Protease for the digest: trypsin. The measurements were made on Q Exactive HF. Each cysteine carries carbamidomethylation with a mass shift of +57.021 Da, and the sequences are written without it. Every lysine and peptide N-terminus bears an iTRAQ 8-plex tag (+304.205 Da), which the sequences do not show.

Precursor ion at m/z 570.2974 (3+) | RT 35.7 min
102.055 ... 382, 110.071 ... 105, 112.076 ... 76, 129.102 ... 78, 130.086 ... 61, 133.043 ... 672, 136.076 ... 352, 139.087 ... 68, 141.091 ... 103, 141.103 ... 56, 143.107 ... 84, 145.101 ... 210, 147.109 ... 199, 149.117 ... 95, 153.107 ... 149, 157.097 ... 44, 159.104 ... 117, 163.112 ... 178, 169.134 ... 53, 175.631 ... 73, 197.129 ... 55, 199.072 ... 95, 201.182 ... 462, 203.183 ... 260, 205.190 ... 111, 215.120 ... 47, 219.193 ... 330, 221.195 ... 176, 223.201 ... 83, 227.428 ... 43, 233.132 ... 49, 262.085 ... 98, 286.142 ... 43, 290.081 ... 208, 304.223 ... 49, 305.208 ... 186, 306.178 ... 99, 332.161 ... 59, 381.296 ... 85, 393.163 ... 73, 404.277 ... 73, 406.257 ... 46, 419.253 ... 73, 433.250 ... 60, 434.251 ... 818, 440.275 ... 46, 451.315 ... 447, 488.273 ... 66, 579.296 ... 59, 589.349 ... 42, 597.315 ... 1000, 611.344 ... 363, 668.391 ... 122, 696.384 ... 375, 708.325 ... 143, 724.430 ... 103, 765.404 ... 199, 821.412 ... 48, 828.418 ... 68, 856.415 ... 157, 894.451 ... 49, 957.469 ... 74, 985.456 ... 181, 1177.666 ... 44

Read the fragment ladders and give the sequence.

The precursor is at m/z 570.2974, its charge is 3+, and its neutral mass is 1707.870 Da.

y ions, from the C-terminus, starting at water plus a proton (19.018):
y1 451.315: +432.297 = K(+304.21)
y2 611.344: +160.029 = C(+57.02)
y3 724.430: +113.086 = L/I
Whole peptide (MH+) minus the last y ion: 984.45 = a gap (residues unknown)

Reading from the N-terminal end, the b series starts at a proton (1.007):
b1 434.251: +433.244 = E with the terminal +304.21
b2 597.315: +163.064 = Y
b3 696.384: +99.069 = V
b4 856.415: +160.031 = C(+57.02)
b5 985.456: +129.041 = E
What remains between the final b ion and the whole peptide (MH+, less water)? 705.41 = a gap (residues unknown)

EYVCELCK, calculated mass 1707.879 Da, is the peptide that was matched. The steps do not tell L from I, so the letters chosen there are not shown by the ladders.

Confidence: secure
Annotated peaks: y1 +K 451.315, y2 +C 611.344, y2++ 306.178, y3 +L 724.430, b1 +E 434.251, b2 +Y 597.315, b3 +V 696.384, b4 +C 856.415, b5 +E 985.456, a1 406.257, a3 668.391, a4 828.418, imm. E 102.055, imm. C(cam) 133.043, imm. Y 136.076